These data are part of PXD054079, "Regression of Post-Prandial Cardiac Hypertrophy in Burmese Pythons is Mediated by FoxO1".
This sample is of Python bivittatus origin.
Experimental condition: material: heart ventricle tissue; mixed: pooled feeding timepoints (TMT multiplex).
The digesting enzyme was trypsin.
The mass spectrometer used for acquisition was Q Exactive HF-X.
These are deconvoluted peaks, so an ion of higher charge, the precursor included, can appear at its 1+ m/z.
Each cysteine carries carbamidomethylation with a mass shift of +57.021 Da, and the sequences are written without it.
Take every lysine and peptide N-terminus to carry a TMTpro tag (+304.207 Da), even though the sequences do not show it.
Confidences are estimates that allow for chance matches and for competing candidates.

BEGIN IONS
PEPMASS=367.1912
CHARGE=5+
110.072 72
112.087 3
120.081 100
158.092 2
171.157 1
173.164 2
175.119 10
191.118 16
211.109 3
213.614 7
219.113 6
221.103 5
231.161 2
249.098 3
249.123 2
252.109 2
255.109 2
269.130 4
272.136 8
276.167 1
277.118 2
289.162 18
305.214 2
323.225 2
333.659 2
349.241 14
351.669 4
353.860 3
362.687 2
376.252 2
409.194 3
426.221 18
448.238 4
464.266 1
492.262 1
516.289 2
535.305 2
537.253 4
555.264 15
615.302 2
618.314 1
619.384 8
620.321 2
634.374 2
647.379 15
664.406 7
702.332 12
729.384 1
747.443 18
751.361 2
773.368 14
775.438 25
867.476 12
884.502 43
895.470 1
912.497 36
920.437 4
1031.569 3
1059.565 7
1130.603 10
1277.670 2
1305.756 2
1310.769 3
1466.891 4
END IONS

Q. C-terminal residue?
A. Arginine [R].

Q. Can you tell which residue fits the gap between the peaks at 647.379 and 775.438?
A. Delta = 128.059; match: glutamine (Q) (residue mass 128.059).

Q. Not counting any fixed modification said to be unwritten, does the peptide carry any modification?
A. No reportable modification.

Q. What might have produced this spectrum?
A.
- RGEQHFAFEHNR: 99%

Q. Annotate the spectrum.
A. [(110.072, "imm. H"), (112.087, "imm. R-NH3"), (120.081, "imm. F"), (158.092, "y1-NH3"), (175.119, "y1"), (191.118, "FA-CO internal"), (213.614, "y3 2+"), (219.113, "FA internal"), (231.161, "b1 2+"), (249.123, "FE-CO internal"), (252.109, "HN internal"), (269.130, "y4-H2O 2+"), (272.136, "y2-NH3"), (277.118, "FE internal"), (289.162, "y2"), (305.214, "intact tag"), (351.669, "y5 2+"), (353.860, "b6 3+"), (409.194, "y3-NH3"), (426.221, "y3"), (448.238, "b5-NH3 2+"), (537.253, "y4-H2O"), (555.264, "y4"), (619.384, "a3"), (647.379, "b3"), (702.332, "y5"), (747.443, "a4"), (773.368, "y6"), (775.438, "b4"), (884.502, "a5"), (895.470, "b5-NH3"), (912.497, "b5"), (920.437, "y7"), (1031.569, "a6"), (1059.565, "b6"), (1130.603, "b7"), (1277.670, "b8")]

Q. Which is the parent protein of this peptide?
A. Transcription factor 25 (TCF25, A0A9F5IQG3), residues 187 to 198.

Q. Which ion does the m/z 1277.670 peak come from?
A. m/z 1277.670 is assigned as b8, that is, the first 8 residues (RGEQHFAF), charge 1+.

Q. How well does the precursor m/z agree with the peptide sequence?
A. theoretical_mz=367.1912; error=-0.1 ppm.

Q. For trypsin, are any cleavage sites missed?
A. 1 missed: after R1.